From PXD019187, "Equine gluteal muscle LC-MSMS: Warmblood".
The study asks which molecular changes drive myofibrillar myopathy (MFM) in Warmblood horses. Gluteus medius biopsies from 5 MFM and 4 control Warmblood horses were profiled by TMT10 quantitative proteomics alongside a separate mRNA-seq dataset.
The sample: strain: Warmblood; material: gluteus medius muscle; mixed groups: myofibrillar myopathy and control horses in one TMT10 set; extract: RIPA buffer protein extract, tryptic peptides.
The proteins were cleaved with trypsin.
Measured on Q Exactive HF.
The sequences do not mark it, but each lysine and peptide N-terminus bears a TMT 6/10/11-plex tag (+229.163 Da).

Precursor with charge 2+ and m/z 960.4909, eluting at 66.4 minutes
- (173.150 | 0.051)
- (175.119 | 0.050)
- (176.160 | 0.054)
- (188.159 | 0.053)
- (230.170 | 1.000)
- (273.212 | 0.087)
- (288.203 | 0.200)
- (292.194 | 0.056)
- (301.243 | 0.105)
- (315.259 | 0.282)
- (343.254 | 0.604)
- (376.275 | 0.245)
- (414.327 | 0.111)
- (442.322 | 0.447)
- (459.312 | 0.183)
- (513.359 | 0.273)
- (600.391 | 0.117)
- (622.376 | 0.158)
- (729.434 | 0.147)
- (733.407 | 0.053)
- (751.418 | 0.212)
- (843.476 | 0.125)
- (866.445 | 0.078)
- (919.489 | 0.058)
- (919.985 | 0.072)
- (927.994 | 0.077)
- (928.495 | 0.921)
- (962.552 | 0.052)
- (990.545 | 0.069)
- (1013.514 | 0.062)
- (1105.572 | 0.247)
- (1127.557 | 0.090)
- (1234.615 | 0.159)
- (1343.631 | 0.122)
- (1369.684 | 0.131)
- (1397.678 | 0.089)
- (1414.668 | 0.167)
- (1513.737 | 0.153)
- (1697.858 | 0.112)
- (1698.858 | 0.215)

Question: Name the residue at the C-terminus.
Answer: Lysine, symbol K.

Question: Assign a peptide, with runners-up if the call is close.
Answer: LVASENFDEYM(+15.99)K
Assignment confidence: 99%
Close rivals: none

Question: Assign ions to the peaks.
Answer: 230.170: intact tag, 928.495: p-CH4SO++, 343.254: b1, 442.322: b2, 315.259: a1, 513.359: b3, 1105.572: b8, 376.275: y1, 751.418: y4-CH4SO, 459.312: y2-CH4SO, 1414.668: y10-CH4SO, 1234.615: b9, 622.376: y3-CH4SO, 1513.737: y11-CH4SO, 729.434: b5, 1369.684: a10, 843.476: b6, 1343.631: y9-CH4SO, 600.391: b4, 414.327: a2, 1127.557: y7-CH4SO, 1397.678: b10, 866.445: y5-CH4SO, 990.545: b7, 1013.514: y6-CH4SO, 962.552: a7

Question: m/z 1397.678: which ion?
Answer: m/z 1397.678 is assigned as b10, that is, the first 10 residues (LVASENFDEY), charge 1+.

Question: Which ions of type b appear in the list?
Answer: b1, b2, b3, b4, b5, b6, b7, b8, b9 and b10.

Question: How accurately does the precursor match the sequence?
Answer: The mass error is -4.1 ppm, as the calculated m/z is 960.4949.

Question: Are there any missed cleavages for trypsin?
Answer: There are none.